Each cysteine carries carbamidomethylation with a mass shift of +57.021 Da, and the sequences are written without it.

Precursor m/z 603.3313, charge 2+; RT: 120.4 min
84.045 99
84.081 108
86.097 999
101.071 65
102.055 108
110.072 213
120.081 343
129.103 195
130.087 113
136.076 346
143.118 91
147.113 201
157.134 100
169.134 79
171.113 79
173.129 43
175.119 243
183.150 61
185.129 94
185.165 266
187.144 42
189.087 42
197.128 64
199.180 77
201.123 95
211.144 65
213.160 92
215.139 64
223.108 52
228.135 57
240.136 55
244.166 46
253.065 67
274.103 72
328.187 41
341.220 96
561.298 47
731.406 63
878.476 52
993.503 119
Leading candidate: LVDFGLATVDR
Confidence: very strong
Modified residues: none
Matched intensity: 54%
Backbone bonds with an ion: 5 of 10
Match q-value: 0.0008
From protein: non-specific serine/threonine protein kinase (cdc-7, O01493)
Protein positions: 163-173
Protein's organism: Caenorhabditis elegans
Observed mass: 1204.648 Da
Ion assignments: imm L/I 86.097, imm F 120.081, internal-GL-CO 143.118, internal-LA-CO 157.134, internal-GL 171.113, internal-TV-CO 173.129, y1 175.119, internal-LA 185.129, a2 185.165, internal-TV 201.123, b2 213.160, b3 328.187, y5 561.298, y7 731.406, y8 878.476, y9 993.503

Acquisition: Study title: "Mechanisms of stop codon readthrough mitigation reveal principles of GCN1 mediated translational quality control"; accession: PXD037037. The study covers Caenorhabditis elegans and Homo sapiens. The protease here was trypsin. The spectra come from Q Exactive HF, and fragmentation was by HCD.